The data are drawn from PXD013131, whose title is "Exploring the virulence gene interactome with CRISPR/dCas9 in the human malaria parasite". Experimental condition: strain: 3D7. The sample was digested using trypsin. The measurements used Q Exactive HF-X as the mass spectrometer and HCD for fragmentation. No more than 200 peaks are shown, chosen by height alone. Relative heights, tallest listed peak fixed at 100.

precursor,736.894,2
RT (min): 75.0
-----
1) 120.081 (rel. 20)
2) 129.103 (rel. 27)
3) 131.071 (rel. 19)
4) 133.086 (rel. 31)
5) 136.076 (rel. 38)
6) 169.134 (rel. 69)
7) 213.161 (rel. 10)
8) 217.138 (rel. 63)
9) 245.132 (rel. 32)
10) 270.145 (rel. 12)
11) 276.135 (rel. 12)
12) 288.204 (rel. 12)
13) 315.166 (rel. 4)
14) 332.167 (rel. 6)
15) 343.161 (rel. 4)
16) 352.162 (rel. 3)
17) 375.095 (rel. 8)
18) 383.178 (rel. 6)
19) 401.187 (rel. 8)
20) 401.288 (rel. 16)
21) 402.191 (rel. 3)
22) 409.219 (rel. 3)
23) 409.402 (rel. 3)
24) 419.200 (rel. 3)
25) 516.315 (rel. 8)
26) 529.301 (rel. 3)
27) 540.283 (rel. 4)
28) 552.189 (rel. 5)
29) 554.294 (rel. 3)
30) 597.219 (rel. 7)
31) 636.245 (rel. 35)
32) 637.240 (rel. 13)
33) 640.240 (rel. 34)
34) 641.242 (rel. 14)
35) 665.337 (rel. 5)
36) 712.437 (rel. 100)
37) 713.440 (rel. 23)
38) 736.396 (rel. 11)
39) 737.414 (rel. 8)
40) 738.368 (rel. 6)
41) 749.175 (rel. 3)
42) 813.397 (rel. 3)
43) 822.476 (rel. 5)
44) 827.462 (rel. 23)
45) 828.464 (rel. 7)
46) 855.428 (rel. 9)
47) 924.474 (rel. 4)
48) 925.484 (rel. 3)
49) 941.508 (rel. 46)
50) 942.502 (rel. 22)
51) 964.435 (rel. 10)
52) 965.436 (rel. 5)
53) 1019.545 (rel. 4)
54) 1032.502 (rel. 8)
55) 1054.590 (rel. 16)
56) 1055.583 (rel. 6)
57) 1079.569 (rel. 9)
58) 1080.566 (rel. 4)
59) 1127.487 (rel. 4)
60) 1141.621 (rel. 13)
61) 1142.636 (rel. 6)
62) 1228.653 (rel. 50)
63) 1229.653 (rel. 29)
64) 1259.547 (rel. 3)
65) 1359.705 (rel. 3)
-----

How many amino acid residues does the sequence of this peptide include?
The peptide has 13 residues.

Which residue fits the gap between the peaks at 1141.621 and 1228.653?
The interval measures 87.032 and matches serine (S), residue mass 87.032.

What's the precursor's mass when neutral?
That works out to 1471.773 Da: (m/z − 1.00728) × 2.

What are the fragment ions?
m/z 288.204: y2 +LR
m/z 401.288: y3 +I
m/z 516.315: y4 +D
m/z 712.437: y6 +PV
m/z 827.462: y7 +D
m/z 941.508: y8 +N
m/z 1054.590: y9 +L
m/z 1141.621: y10 +S
m/z 1228.653: y11 +S
m/z 1359.705: y12 +M
m/z 245.132: b2 +LM
m/z 332.167: b3 +S
m/z 419.200: b4 +S
m/z 924.474: y8-NH3
m/z 401.187: b4-H2O
m/z 217.138: a2
m/z 315.166: int. SLN
m/z 343.161: int. LND
m/z 402.191: b4-H2O 13C
m/z 713.440: y6 13C
m/z 828.464: y7 13C
m/z 925.484: y8-NH3 13C
m/z 1229.653: y11 13C

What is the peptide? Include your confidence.
1) LMSSLNDPVDILR [0.99]

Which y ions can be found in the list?
y2, y3, y4, y6, y7, y8, y9, y10, y11 and y12.

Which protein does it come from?
Rhoptry neck protein 5 (PF3D7_0817700, C0H4V4), residues 756 to 768.

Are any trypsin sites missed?
Missed cleavages: none.